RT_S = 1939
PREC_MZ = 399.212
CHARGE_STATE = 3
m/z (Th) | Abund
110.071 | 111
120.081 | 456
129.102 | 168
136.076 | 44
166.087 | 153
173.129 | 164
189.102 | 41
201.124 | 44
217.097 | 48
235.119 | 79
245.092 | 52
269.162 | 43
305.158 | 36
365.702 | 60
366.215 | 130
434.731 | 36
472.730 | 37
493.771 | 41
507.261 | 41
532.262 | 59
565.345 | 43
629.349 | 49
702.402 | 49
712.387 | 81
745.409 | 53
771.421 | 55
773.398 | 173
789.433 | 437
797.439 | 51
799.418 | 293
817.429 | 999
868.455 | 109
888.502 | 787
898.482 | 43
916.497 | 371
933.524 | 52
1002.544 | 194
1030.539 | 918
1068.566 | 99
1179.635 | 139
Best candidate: RTRSQTSVNF
Reliability: 98%
Modified residues: none | Chemical formula: C49H82N18O17 | Cleavages seen: 5 of 9 | Source protein: E3 ubiquitin-protein ligase RNF6 (RNF6, Q9Y252) | Residues: 196-205 | Order not shown by the fragments: R1-Q5
Fragment ions: y1 (166.09), b5 (629.35), b6^2+ (365.70), b7 (817.43), b8 (916.50), b9 (1030.54), b6-18 (712.39), b7-18 (799.42), b8-18 (898.48), b9-17^2+ (507.26), a7 (789.43), a8 (888.50), a9 (1002.54), immonium F (120.08)
Probable co-eluting peptide: KSLSDTAKPHI (3+, m/z 399.56): y2 (269.16), y3 (366.22), y5 (565.35), y8 (868.46), y10 (1068.57)

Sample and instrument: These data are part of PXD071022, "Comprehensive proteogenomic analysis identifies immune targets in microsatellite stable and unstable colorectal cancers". Taxon: Homo sapiens. The experiment did not involve protease digestion of the sample. The experiment used Orbitrap Ascend as its mass spectrometer.